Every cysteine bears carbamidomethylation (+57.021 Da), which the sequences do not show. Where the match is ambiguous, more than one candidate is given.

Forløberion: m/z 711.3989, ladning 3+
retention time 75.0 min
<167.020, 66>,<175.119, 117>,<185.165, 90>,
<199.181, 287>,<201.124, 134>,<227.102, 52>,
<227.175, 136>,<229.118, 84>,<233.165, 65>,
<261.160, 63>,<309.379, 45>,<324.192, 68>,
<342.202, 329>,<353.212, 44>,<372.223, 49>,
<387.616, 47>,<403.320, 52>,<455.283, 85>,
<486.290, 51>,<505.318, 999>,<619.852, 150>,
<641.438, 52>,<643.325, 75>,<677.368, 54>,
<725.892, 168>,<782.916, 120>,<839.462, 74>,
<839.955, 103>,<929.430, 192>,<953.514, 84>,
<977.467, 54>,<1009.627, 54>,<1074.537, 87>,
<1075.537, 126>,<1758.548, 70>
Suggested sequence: LIDILNPDNDPGRLNLIAR 99%
Chemical formula: C93H158N28O29
Precursor mass error: -0.0 ppm
Bonds covered: 9 of 18
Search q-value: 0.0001
Precursor neutral mass: 2131.175 Da
Order taken from the database: N9-D10, P11-A18
Ion assignments:
y1 175.119
y9 1009.627
y9++ 505.318
y11++ 619.852
y12++ 677.368
y13++ 725.892
y14++ 782.916
y15++ 839.462
y17++ 953.514
b2 227.175
b3 342.202
b4 455.283
b3-H2O 324.192
a2 199.181
int. ID-CO 201.124
int. ID 229.118

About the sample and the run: Peptides were generated by digestion with trypsin. Recorded with HCD fragmentation (instrument: Q Exactive).